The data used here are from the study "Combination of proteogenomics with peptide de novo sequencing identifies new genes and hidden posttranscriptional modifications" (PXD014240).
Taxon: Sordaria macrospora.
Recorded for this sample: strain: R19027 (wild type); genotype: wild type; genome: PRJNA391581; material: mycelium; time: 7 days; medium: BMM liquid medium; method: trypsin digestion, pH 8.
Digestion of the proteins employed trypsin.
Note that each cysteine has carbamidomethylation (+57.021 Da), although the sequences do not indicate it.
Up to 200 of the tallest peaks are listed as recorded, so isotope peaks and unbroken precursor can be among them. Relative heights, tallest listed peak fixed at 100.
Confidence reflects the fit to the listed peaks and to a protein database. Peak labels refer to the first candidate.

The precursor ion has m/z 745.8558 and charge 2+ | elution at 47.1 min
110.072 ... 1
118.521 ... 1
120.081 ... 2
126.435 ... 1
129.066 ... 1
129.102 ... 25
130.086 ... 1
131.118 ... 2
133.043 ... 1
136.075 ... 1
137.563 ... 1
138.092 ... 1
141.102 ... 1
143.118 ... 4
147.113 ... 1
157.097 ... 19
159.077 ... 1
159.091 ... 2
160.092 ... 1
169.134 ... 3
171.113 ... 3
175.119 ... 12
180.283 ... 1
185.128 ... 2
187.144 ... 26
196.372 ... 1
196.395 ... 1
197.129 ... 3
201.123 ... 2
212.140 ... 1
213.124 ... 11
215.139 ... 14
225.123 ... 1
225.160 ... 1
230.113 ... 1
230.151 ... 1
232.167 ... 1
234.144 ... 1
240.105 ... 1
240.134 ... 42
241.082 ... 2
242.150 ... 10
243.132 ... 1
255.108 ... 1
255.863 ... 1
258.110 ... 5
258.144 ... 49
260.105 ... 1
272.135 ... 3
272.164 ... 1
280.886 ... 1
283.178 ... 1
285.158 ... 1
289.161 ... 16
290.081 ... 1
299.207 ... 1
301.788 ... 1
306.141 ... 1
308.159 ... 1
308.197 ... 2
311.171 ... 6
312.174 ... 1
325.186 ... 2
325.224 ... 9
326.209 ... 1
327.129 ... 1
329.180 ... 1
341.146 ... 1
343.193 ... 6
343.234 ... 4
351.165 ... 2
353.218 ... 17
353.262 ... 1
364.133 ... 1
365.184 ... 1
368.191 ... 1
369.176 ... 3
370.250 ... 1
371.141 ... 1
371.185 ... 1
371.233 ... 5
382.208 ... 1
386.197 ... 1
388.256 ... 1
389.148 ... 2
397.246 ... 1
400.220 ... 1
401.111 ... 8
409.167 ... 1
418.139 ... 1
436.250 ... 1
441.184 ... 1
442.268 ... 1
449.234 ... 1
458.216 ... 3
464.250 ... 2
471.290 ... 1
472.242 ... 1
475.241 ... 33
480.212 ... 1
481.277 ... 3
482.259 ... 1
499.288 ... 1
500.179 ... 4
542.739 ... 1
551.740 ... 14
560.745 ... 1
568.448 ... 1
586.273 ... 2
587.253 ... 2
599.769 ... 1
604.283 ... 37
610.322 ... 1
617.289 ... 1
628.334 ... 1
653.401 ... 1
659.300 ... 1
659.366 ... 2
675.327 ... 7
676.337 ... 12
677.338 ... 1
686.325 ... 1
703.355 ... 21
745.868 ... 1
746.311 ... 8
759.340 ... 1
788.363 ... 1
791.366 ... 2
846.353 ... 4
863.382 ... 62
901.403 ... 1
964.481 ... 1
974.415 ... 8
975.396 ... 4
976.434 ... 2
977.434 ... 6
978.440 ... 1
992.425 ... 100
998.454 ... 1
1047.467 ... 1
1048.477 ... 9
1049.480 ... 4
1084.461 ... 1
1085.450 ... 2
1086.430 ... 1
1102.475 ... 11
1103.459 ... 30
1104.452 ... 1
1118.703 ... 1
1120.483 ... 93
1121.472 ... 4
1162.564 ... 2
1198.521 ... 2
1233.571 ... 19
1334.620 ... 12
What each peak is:
129.102	a2
133.043	immonium C(cam)
157.097	b2
159.091	immonium W
175.119	y1
187.144	internal TL-CO
197.129	internal TL-H2O
201.123	internal VT
215.139	internal TL
230.113	internal QE-CO
230.151	a3
240.134	b3-H2O
242.150	internal LQ
258.110	internal QE
258.144	b3
260.105	internal CV
272.135	y2-NH3
289.161	y2
290.081	internal EC
353.218	b4-H2O
371.141	internal ECV-H2O
389.148	internal ECV
418.139	internal QEC
458.216	y3-NH3
471.290	a5
472.242	internal TLQE
475.241	y3
481.277	b5-H2O
482.259	b5-NH3
499.288	b5
551.740	y8-H2O++
560.745	y8++
586.273	y4-H2O
587.253	y4-NH3
604.283	y4
610.322	b6-H2O
617.289	y9++
628.334	b6
659.300	y10-NH3++
686.325	y5-NH3
703.355	y5
788.363	b7
846.353	y6-NH3
863.382	y6
974.415	y7-H2O
975.396	y7-NH3
992.425	y7
998.454	b9-H2O
1102.475	y8-H2O
1103.459	y8-NH3
1120.483	y8
1233.571	y9
1334.620	y10
Sequence: GVTLQECVEWNR
Match probability: 99%
Modifications: only the fixed ones
Molecular formula: C63H99N19O21S
Calculated monoisotopic mass: 1489.6984 Da
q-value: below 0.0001
Precursor neutral mass: 1489.697 Da
Order taken from the database: G1-V2
Probable co-eluting peptide: AVSAIAWDPENSTK, charge 2, m/z 744.87; its peaks: y1 147.113, b2 171.113, b4 329.180, b5 442.268, y4 449.234, y6 675.327, y8 976.434, y9 1047.467